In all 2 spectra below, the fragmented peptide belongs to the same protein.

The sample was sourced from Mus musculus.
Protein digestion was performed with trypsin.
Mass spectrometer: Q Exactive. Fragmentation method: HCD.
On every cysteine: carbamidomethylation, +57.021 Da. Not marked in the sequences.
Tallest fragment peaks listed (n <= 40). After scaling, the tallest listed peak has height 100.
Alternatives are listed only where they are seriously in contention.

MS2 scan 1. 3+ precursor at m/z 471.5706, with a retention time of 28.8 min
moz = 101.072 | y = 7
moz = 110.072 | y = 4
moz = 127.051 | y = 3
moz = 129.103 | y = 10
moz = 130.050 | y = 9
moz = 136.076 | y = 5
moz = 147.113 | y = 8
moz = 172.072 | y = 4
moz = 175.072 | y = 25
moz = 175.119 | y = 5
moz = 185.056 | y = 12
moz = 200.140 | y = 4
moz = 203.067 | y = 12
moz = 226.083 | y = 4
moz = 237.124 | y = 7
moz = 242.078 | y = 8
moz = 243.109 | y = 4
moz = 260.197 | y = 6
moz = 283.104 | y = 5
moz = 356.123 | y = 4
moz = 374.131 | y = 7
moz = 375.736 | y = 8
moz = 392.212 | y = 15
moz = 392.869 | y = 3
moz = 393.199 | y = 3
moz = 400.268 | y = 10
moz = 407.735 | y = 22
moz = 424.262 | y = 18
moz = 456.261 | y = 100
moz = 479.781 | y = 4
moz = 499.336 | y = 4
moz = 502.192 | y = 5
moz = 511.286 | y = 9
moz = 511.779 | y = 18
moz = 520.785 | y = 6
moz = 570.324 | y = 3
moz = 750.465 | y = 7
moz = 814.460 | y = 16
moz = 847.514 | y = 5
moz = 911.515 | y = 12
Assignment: DSGNQPPAM[Oxidation]VPRK, probability 99%
Peak assignments:
101.072 → imm. Q
129.103 → y1-18
147.113 → y1
172.072 → int. GN
175.072 → a2
185.056 → b2-18
203.067 → b2
242.078 → b3-18
243.109 → int. NQ
356.123 → b4-18
374.131 → b4
375.736 → y7-64^2
400.268 → y3
407.735 → y7^2
424.262 → y8-64^2
456.261 → y8^2
499.336 → y4
502.192 → b5
511.779 → y9-17^2
750.465 → y7-64
814.460 → y7
847.514 → y8-64
911.515 → y8

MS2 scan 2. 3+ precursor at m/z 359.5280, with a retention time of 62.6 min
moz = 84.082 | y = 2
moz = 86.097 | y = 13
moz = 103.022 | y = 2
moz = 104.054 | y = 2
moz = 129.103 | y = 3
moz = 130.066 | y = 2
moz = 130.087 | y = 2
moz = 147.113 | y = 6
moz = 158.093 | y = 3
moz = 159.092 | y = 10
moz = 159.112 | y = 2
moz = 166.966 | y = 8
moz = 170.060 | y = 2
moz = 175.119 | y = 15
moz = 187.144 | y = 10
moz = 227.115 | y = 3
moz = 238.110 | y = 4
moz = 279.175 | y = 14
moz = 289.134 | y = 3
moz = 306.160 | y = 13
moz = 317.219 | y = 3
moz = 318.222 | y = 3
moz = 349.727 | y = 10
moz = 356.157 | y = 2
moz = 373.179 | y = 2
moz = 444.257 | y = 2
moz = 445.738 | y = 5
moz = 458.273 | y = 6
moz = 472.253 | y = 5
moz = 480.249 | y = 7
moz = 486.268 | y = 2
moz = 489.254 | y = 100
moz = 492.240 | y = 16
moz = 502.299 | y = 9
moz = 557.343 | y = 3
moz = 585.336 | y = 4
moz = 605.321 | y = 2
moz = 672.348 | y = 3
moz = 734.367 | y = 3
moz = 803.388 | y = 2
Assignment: VSREIWMR, probability 99%
Peak assignments:
86.097 → imm. L/I
104.054 → imm. M
158.093 → y1-17
159.092 → imm. W
159.112 → a2
175.119 → y1
238.110 → y3-17^2
289.134 → y2-17
306.160 → y2
444.257 → a4
445.738 → y6^2
472.253 → b4
480.249 → y7-18^2
486.268 → int. SREI
489.254 → y7^2
492.240 → y3
557.343 → a5
585.336 → b5
605.321 → y4
734.367 → y5

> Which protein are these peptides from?
Glutathione S-transferase kappa 1 (Gstk1, Q9DCM2).

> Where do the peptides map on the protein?
DSGNQPPAMVPRK (50-62), VSREIWMR (117-124).

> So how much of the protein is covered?
A total of 21 of 226 residues (9%).